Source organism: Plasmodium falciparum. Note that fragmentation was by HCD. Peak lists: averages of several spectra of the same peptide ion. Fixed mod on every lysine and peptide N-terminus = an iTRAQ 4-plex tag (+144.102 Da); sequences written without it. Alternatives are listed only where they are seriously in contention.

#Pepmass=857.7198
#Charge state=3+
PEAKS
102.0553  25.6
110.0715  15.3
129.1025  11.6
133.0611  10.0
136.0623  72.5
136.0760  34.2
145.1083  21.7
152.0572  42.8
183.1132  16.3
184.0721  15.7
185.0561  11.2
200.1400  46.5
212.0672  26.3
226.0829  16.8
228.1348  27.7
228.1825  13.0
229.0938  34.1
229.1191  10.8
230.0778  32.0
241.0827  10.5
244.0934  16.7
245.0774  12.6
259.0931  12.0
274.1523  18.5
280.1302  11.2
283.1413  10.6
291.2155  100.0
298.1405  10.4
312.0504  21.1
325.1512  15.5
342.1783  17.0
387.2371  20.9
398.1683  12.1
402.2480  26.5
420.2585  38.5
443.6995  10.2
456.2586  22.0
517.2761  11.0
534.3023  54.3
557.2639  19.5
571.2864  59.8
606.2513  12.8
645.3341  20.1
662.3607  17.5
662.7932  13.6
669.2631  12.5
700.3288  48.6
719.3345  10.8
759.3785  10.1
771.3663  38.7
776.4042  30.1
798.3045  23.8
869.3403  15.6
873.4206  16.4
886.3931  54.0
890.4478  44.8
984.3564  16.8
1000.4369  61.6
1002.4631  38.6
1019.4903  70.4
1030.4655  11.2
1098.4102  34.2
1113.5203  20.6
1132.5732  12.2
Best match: ELS(+79.97)DEADNLNNIENNQNEK - 99%
Modified residues: phosphorylation on S3
Backbone bonds with an ion: 14 of 18
Order not fixed by the main ion series: S3-D4, D7-N8, L9-N11
Ion assignments: 291.2155 is y1, 420.2585 is y2, 534.3023 is y3, 662.3607 is y4, 776.4042 is y5, 890.4478 is y6, 1019.4903 is y7, 1132.5732 is y8, 274.1523 is b1, 387.2371 is b2, 669.2631 is b4, 798.3045 is b5, 869.3403 is b6, 1098.4102 is b8, 402.2480 is y2-H2O, 517.2761 is y3-NH3, 645.3341 is y4-NH3, 759.3785 is y5-NH3, 873.4206 is y6-NH3, 1002.4631 is y7-NH3, 456.2586 is b3-H3PO4, 571.2864 is b4-H3PO4, 700.3288 is b5-H3PO4, 771.3663 is b6-H3PO4, 886.3931 is b7-H3PO4, 1000.4369 is b8-H3PO4, 1113.5203 is b9-H3PO4, 200.1400 is internal NL-CO, 226.0829 is internal EN-H2O, 228.1348 is internal NL, 229.0938 is internal NN, 230.0778 is internal DN, 244.0934 is internal EN, 245.0774 is internal DE, 342.1783 is internal NLN, 102.0553 is imm(E), 145.1083 is intact tag